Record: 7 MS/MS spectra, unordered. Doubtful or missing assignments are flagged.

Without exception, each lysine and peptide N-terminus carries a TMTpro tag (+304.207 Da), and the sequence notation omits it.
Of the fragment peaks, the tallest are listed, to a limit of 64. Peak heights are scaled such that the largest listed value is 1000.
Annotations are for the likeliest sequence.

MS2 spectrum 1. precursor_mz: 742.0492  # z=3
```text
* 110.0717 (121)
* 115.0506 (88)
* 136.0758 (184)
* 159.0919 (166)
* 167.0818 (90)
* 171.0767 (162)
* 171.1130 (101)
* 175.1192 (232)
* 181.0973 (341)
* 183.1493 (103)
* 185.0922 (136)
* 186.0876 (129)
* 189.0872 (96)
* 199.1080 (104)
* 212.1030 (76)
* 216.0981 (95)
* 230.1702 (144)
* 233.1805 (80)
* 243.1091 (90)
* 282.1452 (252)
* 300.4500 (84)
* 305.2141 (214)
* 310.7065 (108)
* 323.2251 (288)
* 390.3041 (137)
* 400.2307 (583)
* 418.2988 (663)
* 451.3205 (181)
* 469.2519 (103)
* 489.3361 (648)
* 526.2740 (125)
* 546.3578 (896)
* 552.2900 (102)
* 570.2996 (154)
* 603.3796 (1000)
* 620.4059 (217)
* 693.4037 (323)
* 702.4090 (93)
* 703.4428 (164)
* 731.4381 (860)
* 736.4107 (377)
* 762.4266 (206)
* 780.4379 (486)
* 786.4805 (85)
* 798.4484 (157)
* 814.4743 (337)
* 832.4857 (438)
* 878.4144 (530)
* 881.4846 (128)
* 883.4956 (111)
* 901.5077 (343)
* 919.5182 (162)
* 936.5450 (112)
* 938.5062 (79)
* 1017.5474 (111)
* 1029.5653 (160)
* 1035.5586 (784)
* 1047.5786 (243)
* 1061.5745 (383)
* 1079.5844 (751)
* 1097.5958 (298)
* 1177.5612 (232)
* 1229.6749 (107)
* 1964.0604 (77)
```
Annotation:
- y1, 175.1192
- y3, 400.2307
- y7, 878.4144
- y10, 1177.5612
- b1, 418.2988
- b2, 489.3361
- b3, 546.3578
- b4, 603.3796
- b5, 731.4381
- b6, 832.4857
- b7, 919.5182
- b8, 1047.5786
- y4-98, 469.2519
- y5-98, 570.2996
- y7-98, 780.4379
- y8-98, 881.4846
- y10-98, 1079.5844
- b6-18, 814.4743
- b7-18, 901.5077
- b8-18, 1029.5653
- a1, 390.3041
- a5, 703.4428
- int GG, 115.0506
- int TS-18, 171.0767
- int PT-28, 171.1130
- int PT-18, 181.0973
- int GQ, 186.0876
- int TS, 189.0872
- int PT, 199.1080
- int SQ, 216.0981
- int GGQ, 243.1091
- cleaved tag, 305.2141
Peptide: LAGGQTSQPTTPLTS(ph)PQR (prob. 95%)

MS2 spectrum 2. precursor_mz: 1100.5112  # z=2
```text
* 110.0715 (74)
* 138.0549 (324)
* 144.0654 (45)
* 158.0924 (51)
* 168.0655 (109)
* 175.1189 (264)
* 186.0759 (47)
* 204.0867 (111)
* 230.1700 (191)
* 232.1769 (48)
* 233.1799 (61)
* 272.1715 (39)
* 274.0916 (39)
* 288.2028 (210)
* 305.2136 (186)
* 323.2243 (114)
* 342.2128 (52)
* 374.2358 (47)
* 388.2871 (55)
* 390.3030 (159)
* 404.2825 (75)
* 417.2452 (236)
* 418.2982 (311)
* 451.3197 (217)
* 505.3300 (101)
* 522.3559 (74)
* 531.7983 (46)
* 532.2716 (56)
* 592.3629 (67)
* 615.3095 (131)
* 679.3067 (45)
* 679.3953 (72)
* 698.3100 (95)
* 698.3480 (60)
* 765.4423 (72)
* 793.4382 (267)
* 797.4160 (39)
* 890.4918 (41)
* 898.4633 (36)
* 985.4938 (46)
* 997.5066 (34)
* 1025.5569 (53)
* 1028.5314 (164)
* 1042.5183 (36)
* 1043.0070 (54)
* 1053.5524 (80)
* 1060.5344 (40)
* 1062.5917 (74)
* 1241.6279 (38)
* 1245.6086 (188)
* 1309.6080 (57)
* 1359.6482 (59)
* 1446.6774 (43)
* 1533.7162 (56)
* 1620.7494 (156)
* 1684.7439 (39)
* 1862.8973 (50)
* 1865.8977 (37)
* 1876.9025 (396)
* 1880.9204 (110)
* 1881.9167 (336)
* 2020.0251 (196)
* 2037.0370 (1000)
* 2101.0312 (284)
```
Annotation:
- y1, 175.1189
- y2, 288.2028
- y3, 417.2452
- y4, 532.2716
- y5, 679.3067
- b1, 418.2982
- b2, 505.3300
- b3, 592.3629
- b4, 679.3953
- b5, 793.4382
- b6, 890.4918
- b7, 1053.5524
- b9, 1241.6279
- y1-17, 158.0924
- y5-64, 615.3095
- y11-98, 1309.6080
- y15-98, 1684.7439
- a1, 390.3030
- a5, 765.4423
- a7, 1025.5569
- cleaved tag, 305.2136
Peptide: ISSSNPYSTVT(ph)M(ox)DELR (prob. 70%); ISSSNPYS(ph)TVTM(ox)DELR (prob. 15%); ISSSNPYST(ph)VTM(ox)DELR (prob. 10%)

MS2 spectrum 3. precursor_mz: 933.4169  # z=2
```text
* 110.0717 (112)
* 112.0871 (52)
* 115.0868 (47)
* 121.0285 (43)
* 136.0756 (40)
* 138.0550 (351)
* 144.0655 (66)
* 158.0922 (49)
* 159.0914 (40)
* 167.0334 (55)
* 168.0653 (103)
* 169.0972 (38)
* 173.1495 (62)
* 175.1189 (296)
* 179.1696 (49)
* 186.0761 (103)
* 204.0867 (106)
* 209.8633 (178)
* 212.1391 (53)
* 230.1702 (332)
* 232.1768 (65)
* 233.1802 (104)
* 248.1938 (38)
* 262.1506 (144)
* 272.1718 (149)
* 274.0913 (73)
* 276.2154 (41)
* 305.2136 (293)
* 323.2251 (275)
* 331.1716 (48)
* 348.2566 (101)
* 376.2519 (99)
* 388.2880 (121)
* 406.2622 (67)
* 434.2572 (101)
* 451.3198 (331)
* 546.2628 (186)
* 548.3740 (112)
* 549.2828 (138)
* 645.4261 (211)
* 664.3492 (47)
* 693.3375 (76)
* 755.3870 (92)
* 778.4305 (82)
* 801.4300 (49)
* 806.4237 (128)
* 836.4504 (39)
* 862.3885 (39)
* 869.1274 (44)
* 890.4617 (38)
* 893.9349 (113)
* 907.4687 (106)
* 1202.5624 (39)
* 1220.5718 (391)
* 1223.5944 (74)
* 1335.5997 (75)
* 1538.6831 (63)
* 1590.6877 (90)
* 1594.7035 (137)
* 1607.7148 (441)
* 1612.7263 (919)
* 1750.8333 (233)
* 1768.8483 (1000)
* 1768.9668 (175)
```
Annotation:
- y1, 175.1189
- y2, 262.1506
- b1, 434.2572
- b2, 549.2828
- b4, 693.3375
- b5, 806.4237
- b6, 907.4687
- y1-17, 158.0922
- y3-98, 331.1716
- y5-98, 546.2628
- a1, 406.2622
- a5, 778.4305
- imm. R-17, 112.0871
- imm. W, 159.0914
- cleaved tag, 305.2136
Peptide: EDSGITWETNS(ph)SR (prob. 80%); EDSGITWET(ph)NSSR (prob. 5%)

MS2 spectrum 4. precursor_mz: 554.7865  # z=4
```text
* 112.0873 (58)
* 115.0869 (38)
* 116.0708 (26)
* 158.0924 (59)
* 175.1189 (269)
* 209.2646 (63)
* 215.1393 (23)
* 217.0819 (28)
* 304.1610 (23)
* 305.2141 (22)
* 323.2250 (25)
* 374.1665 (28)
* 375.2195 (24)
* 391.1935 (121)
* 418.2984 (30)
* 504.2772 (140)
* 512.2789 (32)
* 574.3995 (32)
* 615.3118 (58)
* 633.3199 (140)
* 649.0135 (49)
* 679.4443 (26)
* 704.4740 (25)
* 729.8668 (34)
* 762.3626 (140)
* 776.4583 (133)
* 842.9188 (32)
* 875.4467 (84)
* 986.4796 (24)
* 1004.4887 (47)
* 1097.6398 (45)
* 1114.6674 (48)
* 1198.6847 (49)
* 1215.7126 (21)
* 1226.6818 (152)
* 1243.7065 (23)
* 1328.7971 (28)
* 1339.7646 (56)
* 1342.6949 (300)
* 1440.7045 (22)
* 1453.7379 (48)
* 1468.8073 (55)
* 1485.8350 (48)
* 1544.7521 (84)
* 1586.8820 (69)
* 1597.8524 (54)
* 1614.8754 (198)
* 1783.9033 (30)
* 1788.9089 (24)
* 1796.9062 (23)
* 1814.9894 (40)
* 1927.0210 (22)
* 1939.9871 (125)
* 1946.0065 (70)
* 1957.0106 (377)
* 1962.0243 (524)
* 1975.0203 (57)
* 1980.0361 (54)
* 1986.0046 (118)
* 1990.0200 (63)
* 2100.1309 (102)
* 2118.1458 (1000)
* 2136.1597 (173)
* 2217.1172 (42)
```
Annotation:
- y1, 175.1189
- y2, 304.1610
- y3, 391.1935
- y4, 504.2772
- y5, 633.3199
- y6, 762.3626
- y7, 875.4467
- y8, 1004.4887
- b1, 418.2984
- b2, 574.3995
- b4, 776.4583
- y1-17, 158.0924
- y3-17, 374.1665
- y5-18, 615.3118
- y8-18, 986.4796
- y11-98, 1342.6949
- y13-98, 1544.7521
- b7-98, 1114.6674
- b8-98, 1243.7065
- b10-98, 1485.8350
- b11-98, 1614.8754
- b13-98, 1814.9894
- imm. R-17, 112.0873
- cleaved tag, 305.2141
Peptide: LRSDLS(ph)RELEEISER (prob. 98%)

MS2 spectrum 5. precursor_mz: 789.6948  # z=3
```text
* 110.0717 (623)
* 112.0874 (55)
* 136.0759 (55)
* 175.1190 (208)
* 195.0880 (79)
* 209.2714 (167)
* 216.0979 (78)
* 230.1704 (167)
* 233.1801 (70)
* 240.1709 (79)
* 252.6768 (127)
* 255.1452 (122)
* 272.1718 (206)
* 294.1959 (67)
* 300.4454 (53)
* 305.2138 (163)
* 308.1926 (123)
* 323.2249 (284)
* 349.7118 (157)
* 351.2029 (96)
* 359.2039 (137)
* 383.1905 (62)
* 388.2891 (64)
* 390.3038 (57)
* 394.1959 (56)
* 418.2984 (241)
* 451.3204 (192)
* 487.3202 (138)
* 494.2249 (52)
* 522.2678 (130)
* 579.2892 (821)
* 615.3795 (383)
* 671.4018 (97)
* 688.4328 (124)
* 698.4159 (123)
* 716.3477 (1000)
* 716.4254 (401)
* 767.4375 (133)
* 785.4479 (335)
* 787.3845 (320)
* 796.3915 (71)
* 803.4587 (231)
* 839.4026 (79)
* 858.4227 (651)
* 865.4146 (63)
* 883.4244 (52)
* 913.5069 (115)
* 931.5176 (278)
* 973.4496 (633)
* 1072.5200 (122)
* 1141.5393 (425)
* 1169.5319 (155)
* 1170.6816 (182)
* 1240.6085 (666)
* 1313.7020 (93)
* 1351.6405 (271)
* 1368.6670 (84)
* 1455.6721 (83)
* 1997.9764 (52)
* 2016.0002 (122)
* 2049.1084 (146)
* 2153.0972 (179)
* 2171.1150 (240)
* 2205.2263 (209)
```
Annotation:
- y1, 175.1190
- y2, 272.1718
- y3, 359.2039
- y4, 522.2678
- y5, 579.2892
- y6, 716.3477
- y7, 787.3845
- y7(2+), 394.1959
- y8, 858.4227
- y9, 973.4496
- y10, 1072.5200
- b1, 418.2984
- y2-17, 255.1452
- y11-98, 1141.5393
- y12-98, 1240.6085
- y13-98, 1368.6670
- b2-98, 487.3202
- b3-98, 615.3795
- b4-98, 716.4254
- b4-18, 796.3915
- b5-98, 803.4587
- b5-18, 883.4244
- b6-98, 931.5176
- a1, 390.3038
- int HG, 195.0880
- int SQ, 216.0979
- imm. H, 110.0717
- imm. R-17, 112.0874
- imm. Y, 136.0759
- cleaved tag, 305.2138
Peptide: IS(ph)QTSQVS(ph)VDAAHGYSPR (prob. 99%)

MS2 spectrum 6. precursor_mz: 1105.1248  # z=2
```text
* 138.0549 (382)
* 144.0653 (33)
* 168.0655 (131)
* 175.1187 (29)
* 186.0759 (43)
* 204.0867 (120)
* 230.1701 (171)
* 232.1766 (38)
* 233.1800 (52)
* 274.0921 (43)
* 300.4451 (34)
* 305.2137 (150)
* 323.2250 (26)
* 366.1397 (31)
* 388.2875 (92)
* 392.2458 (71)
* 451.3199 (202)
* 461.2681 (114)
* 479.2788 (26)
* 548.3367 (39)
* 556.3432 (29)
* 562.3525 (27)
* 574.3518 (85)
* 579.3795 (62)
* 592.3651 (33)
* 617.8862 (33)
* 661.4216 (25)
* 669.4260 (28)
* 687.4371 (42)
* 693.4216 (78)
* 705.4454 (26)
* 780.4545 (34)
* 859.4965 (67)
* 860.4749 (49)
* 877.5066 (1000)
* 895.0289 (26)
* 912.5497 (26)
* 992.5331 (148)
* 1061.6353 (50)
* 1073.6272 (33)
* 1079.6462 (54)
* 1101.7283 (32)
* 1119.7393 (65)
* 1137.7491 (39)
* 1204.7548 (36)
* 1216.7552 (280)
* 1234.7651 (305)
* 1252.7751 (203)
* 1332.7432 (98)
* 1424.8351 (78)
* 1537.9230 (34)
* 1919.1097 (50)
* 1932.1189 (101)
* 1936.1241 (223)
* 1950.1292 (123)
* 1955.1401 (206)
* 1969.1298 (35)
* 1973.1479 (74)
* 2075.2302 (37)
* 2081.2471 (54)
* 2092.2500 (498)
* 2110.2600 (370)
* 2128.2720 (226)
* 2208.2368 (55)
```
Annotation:
- y1, 451.3199
- y2, 579.3795
- y3, 693.4216
- y4, 780.4545
- y5, 877.5066
- y6, 992.5331
- y7, 1424.8351
- y8, 1537.9230
- b1, 392.2458
- b6, 1332.7432
- y2-17, 562.3525
- y5-18, 859.4965
- y5-17, 860.4749
- b2-98, 461.2681
- b3-98, 574.3518
- b4-98, 687.4371
- b5-98, 1119.7393
- b6-98, 1234.7651
- b6-98(2+), 617.8862
- int IKD, 661.4216
- cleaved tag, 305.2137
Peptide: SS(ph)IIKDPSNQK (prob. 98%)

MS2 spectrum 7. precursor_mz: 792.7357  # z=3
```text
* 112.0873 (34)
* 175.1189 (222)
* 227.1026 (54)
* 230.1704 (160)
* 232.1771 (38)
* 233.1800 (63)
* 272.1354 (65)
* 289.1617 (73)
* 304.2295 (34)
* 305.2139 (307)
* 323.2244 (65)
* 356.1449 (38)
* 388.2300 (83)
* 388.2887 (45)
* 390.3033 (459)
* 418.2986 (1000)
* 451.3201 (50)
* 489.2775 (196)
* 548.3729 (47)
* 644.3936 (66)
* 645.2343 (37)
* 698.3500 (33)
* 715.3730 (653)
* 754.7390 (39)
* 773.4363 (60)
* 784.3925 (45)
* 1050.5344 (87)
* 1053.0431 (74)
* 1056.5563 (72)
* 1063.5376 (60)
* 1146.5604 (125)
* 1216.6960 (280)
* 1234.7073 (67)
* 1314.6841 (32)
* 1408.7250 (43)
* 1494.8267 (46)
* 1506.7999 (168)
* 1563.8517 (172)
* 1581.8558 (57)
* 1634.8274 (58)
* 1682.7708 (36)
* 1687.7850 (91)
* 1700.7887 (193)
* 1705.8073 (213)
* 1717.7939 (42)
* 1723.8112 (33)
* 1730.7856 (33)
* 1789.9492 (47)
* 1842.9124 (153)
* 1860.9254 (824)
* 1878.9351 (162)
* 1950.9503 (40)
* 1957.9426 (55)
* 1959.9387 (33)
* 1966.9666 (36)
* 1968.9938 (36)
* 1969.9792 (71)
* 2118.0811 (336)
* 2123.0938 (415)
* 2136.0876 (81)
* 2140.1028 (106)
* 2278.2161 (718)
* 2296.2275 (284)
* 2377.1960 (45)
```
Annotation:
- y1, 175.1189
- y2, 289.1617
- y3, 388.2300
- y4, 489.2775
- y6, 715.3730
- y8, 1314.6841
- b1, 418.2986
- b3, 644.3936
- b4, 773.4363
- b8, 1494.8267
- y2-17, 272.1354
- y6-17, 698.3500
- y7-98, 784.3925
- y8-98, 1216.6960
- y12-98, 1634.8274
- y14-98, 1860.9254
- b9-98, 1563.8517
- b11-98, 1789.9492
- a1, 390.3033
- int PE, 227.1026
- int PEE, 356.1449
- int PEESSD, 645.2343
- imm. R-17, 112.0873
- cleaved tag, 305.2139
Peptide: IPEESSDKS(ph)PETVNR (prob. 98%)

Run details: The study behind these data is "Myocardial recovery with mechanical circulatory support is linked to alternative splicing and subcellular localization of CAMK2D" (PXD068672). Species: Homo sapiens. The protease used was trypsin. Recorded on Q Exactive HF-X. Processing: isotope clusters collapsed and converted to charge 1; other peaks left as measured.